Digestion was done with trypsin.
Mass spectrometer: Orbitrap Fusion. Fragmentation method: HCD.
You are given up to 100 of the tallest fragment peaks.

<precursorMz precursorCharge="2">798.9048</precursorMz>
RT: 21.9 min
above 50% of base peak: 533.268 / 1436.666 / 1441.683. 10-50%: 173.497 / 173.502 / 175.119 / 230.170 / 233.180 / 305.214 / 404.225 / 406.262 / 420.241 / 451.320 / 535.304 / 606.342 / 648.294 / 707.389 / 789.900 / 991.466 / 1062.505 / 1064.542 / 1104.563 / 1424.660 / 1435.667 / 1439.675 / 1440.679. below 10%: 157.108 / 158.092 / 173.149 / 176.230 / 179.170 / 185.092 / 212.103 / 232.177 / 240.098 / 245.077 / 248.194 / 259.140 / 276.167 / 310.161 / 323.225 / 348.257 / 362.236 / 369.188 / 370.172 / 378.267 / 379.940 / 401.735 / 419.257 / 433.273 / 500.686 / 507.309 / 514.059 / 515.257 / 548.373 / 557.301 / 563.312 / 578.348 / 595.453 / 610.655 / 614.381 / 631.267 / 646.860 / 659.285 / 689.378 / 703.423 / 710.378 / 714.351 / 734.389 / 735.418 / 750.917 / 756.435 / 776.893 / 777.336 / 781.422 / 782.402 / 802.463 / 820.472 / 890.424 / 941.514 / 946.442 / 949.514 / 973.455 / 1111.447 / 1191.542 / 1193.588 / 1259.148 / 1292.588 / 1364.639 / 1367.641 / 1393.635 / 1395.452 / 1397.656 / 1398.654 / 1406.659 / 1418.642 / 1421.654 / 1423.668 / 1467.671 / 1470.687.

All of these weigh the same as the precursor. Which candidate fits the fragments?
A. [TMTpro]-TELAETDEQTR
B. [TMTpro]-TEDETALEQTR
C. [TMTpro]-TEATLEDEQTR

Candidate C: [TMTpro]-TEATLEDEQTR.

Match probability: 99%
Fragment matches:
| m/z | ion |
|---|---|
| 175.119 | y(1) +R |
| 276.167 | y(2) +T |
| 404.225 | y(3) +Q |
| 533.268 | y(4) +E |
| 648.294 | y(5) +D |
| 777.336 | y(6) +E |
| 890.424 | y(7) +L |
| 991.466 | y(8) +T |
| 1062.505 | y(9) +A |
| 1191.542 | y(10) +E |
| 406.262 | b(1) +[TMTpro]-T |
| 535.304 | b(2) +E |
| 606.342 | b(3) +A |
| 707.389 | b(4) +T |
| 820.472 | b(5) +L |
| 949.514 | b(6) +E |
| 1064.542 | b(7) +D |
| 1193.588 | b(8) +E |
| 157.108 | y(1)-H2O |
| 158.092 | y(1)-NH3 |
| 259.140 | y(2)-NH3 |
| 515.257 | y(4)-H2O |
| 631.267 | y(5)-NH3 |
| 973.455 | y(8)-H2O |
| 689.378 | b(4)-H2O |
| 802.463 | b(5)-H2O |
| 378.267 | a(1) |
| 507.309 | a(2) |
| 578.348 | a(3) |
| 789.900 | prec-H2O²⁺ |
| 245.077 | int. ED |
| 305.214 | intact tag |